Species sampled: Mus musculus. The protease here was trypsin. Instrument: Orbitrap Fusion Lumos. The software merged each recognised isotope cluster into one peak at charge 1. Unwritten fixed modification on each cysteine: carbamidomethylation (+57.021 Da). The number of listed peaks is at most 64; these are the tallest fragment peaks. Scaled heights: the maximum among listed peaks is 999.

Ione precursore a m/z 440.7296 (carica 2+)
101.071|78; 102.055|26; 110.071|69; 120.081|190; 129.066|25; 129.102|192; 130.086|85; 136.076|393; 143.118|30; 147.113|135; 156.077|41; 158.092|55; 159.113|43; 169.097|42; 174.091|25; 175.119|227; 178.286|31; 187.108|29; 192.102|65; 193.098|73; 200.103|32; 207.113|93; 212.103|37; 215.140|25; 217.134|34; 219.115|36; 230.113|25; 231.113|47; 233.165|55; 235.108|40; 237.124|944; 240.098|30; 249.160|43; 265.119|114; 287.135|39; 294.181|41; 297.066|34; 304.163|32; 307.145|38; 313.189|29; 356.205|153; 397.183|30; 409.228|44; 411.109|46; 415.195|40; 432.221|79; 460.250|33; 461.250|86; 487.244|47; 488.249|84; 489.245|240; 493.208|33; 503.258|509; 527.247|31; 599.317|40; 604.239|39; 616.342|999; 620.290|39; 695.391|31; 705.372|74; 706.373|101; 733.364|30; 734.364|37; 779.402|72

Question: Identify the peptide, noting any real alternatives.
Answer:
1. TYLAQER	0.99

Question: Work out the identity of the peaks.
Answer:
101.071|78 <imm. Q>; 102.055|26 <imm. E>; 110.071|69 <none>; 120.081|190 <none>; 129.066|25 <none>; 129.102|192 <none>; 130.086|85 <none>; 136.076|393 <imm. Y>; 143.118|30 <none>; 147.113|135 <none>; 156.077|41 <none>; 158.092|55 <y1-NH3>; 159.113|43 <none>; 169.097|42 <none>; 174.091|25 <none>; 175.119|227 <y1>; 178.286|31 <none>; 187.108|29 <none>; 192.102|65 <none>; 193.098|73 <none>; 200.103|32 <int(AQ)>; 207.113|93 <none>; 212.103|37 <none>; 215.140|25 <none>; 217.134|34 <none>; 219.115|36 <none>; 230.113|25 <none>; 231.113|47 <none>; 233.165|55 <none>; 235.108|40 <none>; 237.124|944 <a2>; 240.098|30 <none>; 249.160|43 <none>; 265.119|114 <b2>; 287.135|39 <y2-NH3>; 294.181|41 <none>; 297.066|34 <none>; 304.163|32 <y2>; 307.145|38 <none>; 313.189|29 <int(LAQ)>; 356.205|153 <none>; 397.183|30 <none>; 409.228|44 <none>; 411.109|46 <none>; 415.195|40 <y3-NH3>; 432.221|79 <y3>; 460.250|33 <none>; 461.250|86 <none>; 487.244|47 <none>; 488.249|84 <none>; 489.245|240 <none>; 493.208|33 <none>; 503.258|509 <y4>; 527.247|31 <none>; 599.317|40 <y5-NH3>; 604.239|39 <none>; 616.342|999 <y5>; 620.290|39 <none>; 695.391|31 <none>; 705.372|74 <none>; 706.373|101 <none>; 733.364|30 <none>; 734.364|37 <none>; 779.402|72 <y6>

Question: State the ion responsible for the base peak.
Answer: You are looking at y5 at m/z 616.342, which corresponds to the last 5 residues (LAQER), charge 1+.

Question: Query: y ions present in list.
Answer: y1, y2, y3, y4, y5 and y6.

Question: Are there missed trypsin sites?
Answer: Count: 0.